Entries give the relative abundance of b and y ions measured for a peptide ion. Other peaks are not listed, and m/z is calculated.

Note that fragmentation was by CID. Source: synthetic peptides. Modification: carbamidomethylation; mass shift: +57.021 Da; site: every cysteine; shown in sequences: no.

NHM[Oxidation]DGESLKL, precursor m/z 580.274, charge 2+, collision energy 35
252.109 83 b2
260.197 333 y2
460.313 166 y4
514.171 166 b4
523.253 125 y9^2
571.193 999 b5
646.377 42 y6
700.236 83 b6
900.352 166 b8
908.439 83 y8

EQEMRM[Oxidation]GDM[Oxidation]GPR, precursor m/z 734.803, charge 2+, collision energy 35
476.229 714 y4
541.731 143 y9^2
670.281 999 y11^2
993.376 714 b8

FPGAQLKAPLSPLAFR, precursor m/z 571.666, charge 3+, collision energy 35
245.128 59 b2
302.150 367 b3
322.187 29 y2
345.700 118 y6^2
373.187 44 b4
393.224 176 y3
407.235 73 b8^2
450.769 308 y8^2
455.761 59 b9^2
486.287 176 y9^2
501.246 59 b5
506.309 147 y4
512.303 235 b10^2
550.335 103 y10^2
555.819 176 b11^2
603.361 720 y5
604.345 323 b12^2
606.877 59 y11^2
614.330 103 b6
660.887 29 b13^2
670.906 176 y12^2
690.393 500 y6
706.425 88 y13^2
734.935 999 y14^2
742.425 132 b7
783.462 250 y15^2
803.477 88 y7
813.462 235 b8
900.530 235 y8
971.567 73 y9
1023.599 59 b10
1110.631 88 b11

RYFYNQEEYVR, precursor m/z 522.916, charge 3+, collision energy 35
175.119 162 y1
274.187 121 y2
283.650 54 y4^2
315.655 40 b4^2
320.172 27 b2
348.172 54 y5^2
372.677 162 b5^2
412.201 135 y6^2
436.706 324 b6^2
437.251 594 y3
467.240 283 b3
469.222 202 y7^2
501.227 999 b7^2
550.754 40 y8^2
565.749 189 b8^2
566.293 918 y4
624.288 27 y9^2
630.303 351 b4
647.280 175 b9^2
695.336 526 y5
696.815 283 b10^2
705.820 27 y10^2
744.346 162 b5
823.394 67 y6
872.405 81 b6
1001.448 13 b7